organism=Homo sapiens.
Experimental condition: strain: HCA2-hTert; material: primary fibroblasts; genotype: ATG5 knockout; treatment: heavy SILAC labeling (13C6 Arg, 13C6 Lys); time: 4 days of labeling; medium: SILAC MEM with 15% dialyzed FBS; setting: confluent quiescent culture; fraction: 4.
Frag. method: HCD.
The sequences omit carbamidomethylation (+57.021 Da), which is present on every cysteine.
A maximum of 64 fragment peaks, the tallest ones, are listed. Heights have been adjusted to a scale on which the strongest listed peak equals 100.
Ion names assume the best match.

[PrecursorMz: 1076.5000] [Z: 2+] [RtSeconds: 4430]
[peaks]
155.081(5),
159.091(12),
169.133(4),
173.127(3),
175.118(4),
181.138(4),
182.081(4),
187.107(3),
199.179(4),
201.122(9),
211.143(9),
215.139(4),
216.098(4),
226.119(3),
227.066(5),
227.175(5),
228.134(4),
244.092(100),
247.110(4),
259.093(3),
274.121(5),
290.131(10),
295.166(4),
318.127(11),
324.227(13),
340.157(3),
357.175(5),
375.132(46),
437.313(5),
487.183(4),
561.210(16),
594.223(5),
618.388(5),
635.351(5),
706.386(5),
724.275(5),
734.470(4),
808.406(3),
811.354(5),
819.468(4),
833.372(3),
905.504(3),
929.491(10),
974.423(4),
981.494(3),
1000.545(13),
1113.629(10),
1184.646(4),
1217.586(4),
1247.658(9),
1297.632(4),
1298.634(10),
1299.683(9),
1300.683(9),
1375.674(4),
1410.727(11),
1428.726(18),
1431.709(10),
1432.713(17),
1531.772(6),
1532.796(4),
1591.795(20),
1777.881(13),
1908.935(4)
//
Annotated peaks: y1 +Y at 182.081, y2 +L at 295.166, y5 +PII at 618.388, y9 at 1000.545, y10 +L at 1113.629, y12 +DA at 1299.683, y13 +E at 1428.726, y14 +Y at 1591.795, y15 +W at 1777.881, y16 +M at 1908.935, b2 +DQ at 244.092, b3 +M at 375.132, b4 +W at 561.210, b5 +Y at 724.275, y13-H2O at 1410.727, b2-NH3 at 227.066, a2 at 216.098, internal-II-CO at 199.179, internal-PI at 211.143, internal-II at 227.175, internal-MW-CO at 290.131, internal-MW at 318.127, internal-PII at 324.227, internal-PIIL at 437.313, Imm-W at 159.091, y12 M+1 at 1300.683
Top candidate: DQMWYEDALASSHPIILY
Conf.: probable, 90%
Modifications: none; Chemical formula: C99H142N22O30S; Precursor error: -6.0 ppm; Matched intensity: 65%; Backbone bonds with an ion: 10 of 17; Precursor neutral mass: 2150.985 Da